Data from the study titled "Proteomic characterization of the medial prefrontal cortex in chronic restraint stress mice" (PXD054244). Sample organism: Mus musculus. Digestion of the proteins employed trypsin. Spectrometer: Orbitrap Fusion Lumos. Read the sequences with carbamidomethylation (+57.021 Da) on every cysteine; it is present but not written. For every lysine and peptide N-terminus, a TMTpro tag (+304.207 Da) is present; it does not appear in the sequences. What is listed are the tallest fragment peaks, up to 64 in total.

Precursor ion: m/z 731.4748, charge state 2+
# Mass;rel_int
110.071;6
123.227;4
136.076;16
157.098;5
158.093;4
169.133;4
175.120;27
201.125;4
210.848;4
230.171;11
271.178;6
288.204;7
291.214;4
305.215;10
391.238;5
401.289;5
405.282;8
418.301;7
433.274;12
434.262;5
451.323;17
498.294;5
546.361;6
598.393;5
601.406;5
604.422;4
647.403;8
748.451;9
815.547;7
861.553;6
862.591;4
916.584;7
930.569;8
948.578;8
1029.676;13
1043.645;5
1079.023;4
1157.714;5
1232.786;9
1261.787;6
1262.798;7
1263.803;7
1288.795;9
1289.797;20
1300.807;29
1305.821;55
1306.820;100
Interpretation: QLTTISLIIR, 0.99
PTMs: only the fixed ones; Molecular formula: C60[13C]7H121N15[15N]2O18; Precursor error: +6.8 ppm; Backbone bonds with an ion: 9 of 9; Protein's organism: Mus musculus; Neutral mass: 1460.935 Da; Stretches of unproven order: none
Ion assignments: {"158.09": "y1-NH3", "175.12": "y1", "271.18": "y2-NH3", "288.20": "y2", "305.22": "whole tag", "401.29": "y3", "405.28": "a1", "433.27": "b1", "546.36": "b2", "601.41": "y5", "647.40": "b3", "748.45": "b4", "815.55": "y7", "861.55": "b5", "916.58": "y8", "930.57": "b6-H2O", "948.58": "b6", "1029.68": "y9", "1043.65": "b7-H2O", "1157.71": "b8-NH3"}